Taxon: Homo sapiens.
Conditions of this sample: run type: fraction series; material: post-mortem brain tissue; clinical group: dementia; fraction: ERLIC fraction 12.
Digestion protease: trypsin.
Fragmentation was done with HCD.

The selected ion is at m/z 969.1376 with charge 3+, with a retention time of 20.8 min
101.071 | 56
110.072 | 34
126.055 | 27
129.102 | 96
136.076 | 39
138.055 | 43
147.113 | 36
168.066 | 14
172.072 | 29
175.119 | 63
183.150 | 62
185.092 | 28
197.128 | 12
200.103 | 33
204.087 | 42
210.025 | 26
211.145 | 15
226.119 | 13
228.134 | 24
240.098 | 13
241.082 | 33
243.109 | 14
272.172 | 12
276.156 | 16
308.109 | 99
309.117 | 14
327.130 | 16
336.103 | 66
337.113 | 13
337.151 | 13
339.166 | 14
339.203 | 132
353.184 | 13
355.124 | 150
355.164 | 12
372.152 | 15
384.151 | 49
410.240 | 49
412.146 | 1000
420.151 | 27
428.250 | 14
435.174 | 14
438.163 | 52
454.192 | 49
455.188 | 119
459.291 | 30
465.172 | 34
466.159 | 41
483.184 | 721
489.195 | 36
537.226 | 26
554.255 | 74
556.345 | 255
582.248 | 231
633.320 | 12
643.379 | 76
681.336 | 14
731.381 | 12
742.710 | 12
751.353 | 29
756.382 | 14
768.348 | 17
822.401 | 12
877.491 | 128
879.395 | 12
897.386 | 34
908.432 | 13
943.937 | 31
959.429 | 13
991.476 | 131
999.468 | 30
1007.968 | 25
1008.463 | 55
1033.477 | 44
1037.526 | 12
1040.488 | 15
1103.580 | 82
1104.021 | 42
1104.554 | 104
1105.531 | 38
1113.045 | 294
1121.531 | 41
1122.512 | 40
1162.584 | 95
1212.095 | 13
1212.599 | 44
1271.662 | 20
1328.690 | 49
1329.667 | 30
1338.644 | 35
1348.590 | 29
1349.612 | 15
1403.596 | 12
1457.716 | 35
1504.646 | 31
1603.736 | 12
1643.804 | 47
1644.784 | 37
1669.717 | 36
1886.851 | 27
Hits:
1. (-17.03)-QENGAVVPLQAGDGEEGPAPEPHSPPSKK | high, 99%
Matched intensity: 75%; Organism: Homo sapiens; Order taken from the database: Q1-E2, P8-L9, G12-D13, G14-E15, P18-A19, P20-E21, P22-H23, P26-K28
Identified fragments:
m/z 412.146: b4
m/z 483.184: b5
m/z 1113.045: y22^2+
m/z 556.345: y5
m/z 582.248: b6
m/z 355.124: b3
m/z 339.203: int. PLQ
m/z 877.491: y8
m/z 455.188: a5
m/z 1104.554: y22-NH3^2+
m/z 129.102: y1-H2O
m/z 1162.584: y23^2+
m/z 1103.580: y10
m/z 643.379: y6
m/z 554.255: a6
m/z 183.150: int. PL-CO
m/z 101.071: Imm-Q
m/z 1008.463: y20^2+ iso1
m/z 384.151: a4
m/z 410.240: int. PLQA
m/z 1328.690: y13
m/z 1643.804: y16
m/z 1104.021: y22-H2O^2+
m/z 466.159: b5-NH3
m/z 147.113: y1
m/z 1457.716: y14
m/z 465.172: b5-H2O
m/z 110.072: Imm-H
m/z 241.082: b2
m/z 200.103: int. QA
m/z 943.937: y19^2+
m/z 459.291: y4
m/z 999.468: y20-NH3^2+
m/z 172.072: int. NG
m/z 185.092: int. SP
m/z 1886.851: y19
m/z 1007.968: y20^2+
m/z 228.134: int. GAV
m/z 1271.662: y12
m/z 327.130: a3
m/z 372.152: int. ENGA
m/z 211.145: int. PL
m/z 243.109: int. NGA
m/z 337.113: b3-H2O
m/z 908.432: y18^2+
m/z 1212.095: y24^2+
m/z 226.119: int. GPA
m/z 355.164: int. EGPA
m/z 197.128: int. VP
m/z 822.401: y16^2+